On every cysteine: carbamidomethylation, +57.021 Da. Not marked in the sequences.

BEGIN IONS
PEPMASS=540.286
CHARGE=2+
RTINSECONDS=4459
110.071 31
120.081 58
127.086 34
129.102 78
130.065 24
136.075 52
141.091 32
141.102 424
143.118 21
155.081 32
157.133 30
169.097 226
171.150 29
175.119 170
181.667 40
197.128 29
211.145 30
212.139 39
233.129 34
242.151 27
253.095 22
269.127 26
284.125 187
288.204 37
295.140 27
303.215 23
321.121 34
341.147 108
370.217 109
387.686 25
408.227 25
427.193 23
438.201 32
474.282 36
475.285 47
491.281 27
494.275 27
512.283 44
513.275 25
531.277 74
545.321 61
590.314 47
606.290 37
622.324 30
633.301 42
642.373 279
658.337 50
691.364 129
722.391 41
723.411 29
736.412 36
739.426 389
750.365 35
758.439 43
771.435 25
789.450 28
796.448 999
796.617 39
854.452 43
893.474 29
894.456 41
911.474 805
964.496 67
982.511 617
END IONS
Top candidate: PADGPPAWLR, probability 0.99
Elemental formula: C50H74N14O13
Theoretical neutral mass: 1078.5560 Da
Bonds covered: 9 of 9
Source protein: Iron-dependent extradiol dioxygenase (hsaC, P9WNW7)
Residues: 182-191
Species: Mycobacterium tuberculosis
Order not shown by the fragments: none
Labelled peaks: 175.119 [y1]; 288.204 [y2]; 474.282 [y3]; 545.321 [y4]; 642.373 [y5]; 739.426 [y6]; 370.217 [y6²⁺]; 796.448 [y7]; 911.474 [y8]; 982.511 [y9]; 169.097 [b2]; 284.125 [b3]; 341.147 [b4]; 438.201 [b5]; 606.290 [b7]; 894.456 [y8-NH3]; 964.496 [y9-H2O]; 141.102 [a2]; 531.277 [precursor-H2O²⁺]; 127.086 [internal GP-CO]; 155.081 [internal GP]

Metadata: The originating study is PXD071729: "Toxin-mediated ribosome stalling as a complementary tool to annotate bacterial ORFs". Taxonomy: Mycobacterium tuberculosis H37Rv. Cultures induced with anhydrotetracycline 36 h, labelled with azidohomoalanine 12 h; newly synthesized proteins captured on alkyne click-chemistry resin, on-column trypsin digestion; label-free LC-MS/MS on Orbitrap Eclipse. The proteins underwent trypsin digestion. Instrument: Orbitrap Eclipse.